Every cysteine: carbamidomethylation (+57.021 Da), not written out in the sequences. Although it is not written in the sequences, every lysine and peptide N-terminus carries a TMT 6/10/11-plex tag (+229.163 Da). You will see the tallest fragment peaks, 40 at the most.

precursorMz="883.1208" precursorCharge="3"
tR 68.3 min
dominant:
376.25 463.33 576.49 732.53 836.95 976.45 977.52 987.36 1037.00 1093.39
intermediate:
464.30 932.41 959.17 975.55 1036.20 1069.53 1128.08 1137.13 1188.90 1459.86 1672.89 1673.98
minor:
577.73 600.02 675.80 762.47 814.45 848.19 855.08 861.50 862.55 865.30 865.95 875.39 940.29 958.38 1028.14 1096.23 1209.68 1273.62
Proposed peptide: EDQCLTPEAWNVDQGVISK - firm
Modifications: only the fixed ones
Formula: C109[13C]8H185N27[15N]2O38S
Calculated mass: 2646.3365 Da
Mass error: +1.5 ppm
Intensity explained: 62%
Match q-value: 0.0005
Protein match: Striatin (Strn, O55106)
Position in protein: 313-331
Order taken from the database: E1-C4, P7-A9, N11-V12, D13-Q14
Fragment ions:
- y1, 376.25
- y2, 463.33
- y2 M+1, 464.30
- y3, 576.49
- y4, 675.80
- y5, 732.53
- b4, 762.47
- b5, 875.39
- b14^2+ or b6-H2O, 958.38
- y7, 975.55
- b6, 976.45
- b6 M+1, 977.52
- b15^2+, 987.36
- b17^2+, 1093.39
- y9, 1188.90
- b9, 1273.62
- b10, 1459.86
- b12, 1672.89
- b12 M+1, 1673.98

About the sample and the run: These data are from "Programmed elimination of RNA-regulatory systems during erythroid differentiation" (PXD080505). Species in the dataset: Homo sapiens and Mus musculus. The sample: material: sorted blood reticulocytes; method: TMT multiplexed, SPS-MS3 with FAIMS; fraction: BPRP fraction 11. The protease here was trypsin. Fragmentation | CID. Fragment m/z values are accurate only to about 0.5.